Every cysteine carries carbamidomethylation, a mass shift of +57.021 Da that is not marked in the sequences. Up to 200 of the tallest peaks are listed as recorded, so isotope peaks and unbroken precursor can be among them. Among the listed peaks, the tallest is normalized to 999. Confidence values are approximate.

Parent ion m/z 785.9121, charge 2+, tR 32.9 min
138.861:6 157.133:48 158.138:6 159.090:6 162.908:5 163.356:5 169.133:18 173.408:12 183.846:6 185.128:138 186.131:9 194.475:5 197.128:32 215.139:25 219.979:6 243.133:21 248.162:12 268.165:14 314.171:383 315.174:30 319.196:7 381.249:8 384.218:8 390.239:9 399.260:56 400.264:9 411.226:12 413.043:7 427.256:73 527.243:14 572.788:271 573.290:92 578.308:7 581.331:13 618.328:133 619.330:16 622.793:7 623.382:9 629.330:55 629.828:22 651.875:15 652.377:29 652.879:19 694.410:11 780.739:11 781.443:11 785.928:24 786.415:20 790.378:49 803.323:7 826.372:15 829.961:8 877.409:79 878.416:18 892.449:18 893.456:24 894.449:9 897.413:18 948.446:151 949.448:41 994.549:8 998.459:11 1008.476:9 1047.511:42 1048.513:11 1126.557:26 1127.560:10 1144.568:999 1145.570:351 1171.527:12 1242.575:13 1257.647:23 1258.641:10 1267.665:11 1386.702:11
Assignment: ALEIPVASGDPMAATK
ID confidence: 99%
Theoretical neutral mass: 1569.8072 Da; Precursor mass error: +1.5 ppm; Share of listed intensity explained: 90%; Bonds covered: 11 of 15; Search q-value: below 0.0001; Source protein: Ycf48-like protein (hcf1364, A0A0D8FQT2); Measured neutral mass: 1569.810 Da; Order not fixed by the main ion series: A1-L2, G9-D10, P11-M12, T15-K16
Explained peaks: y_2 (248.162); y_3 (319.196); y_4 (390.239); y_6 (618.328); y_8 (790.378); y_9 (877.409); y_10 (948.446); y_11 (1047.511); y_12 (1144.568); y_12++ (572.788); y_13 (1257.647); y_13++ (629.330); y_14 (1386.702); b_2 (185.128); b_3 (314.171); b_4 (427.256); b_6 (623.382); b_7 (694.410); b_8 (781.443); y_12-H2O (1126.557); a_2 (157.133); a_4 (399.260); internal-PV-CO (169.133); internal-PV (197.128); internal-LE-CO (215.139); internal-LE (243.133); internal-PVA (268.165); internal-IPVA (381.249); internal-PVASGD (527.243); a_2 iso1 (158.138); b_2 iso1 (186.131); b_3 iso1 (315.174); a_4 iso1 (400.264); y_12++ iso1 (573.290); y_6 iso1 (619.330); y_13++ iso1 (629.828); y_9 iso1 (878.416); y_10 iso1 (949.448); y_11 iso1 (1048.513); y_12-H2O iso1 (1127.560); y_12 iso1 (1145.570); y_13 iso1 (1258.641)

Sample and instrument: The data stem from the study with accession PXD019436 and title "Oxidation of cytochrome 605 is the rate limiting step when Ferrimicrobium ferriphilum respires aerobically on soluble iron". Taxon: Ferrimicrobium acidiphilum DSM 19497. Recorded for this sample: strain: DSM 19497; material: cells. Proteins were subjected to digestion with trypsin. Mass spectrometer Orbitrap Fusion, fragmentation HCD.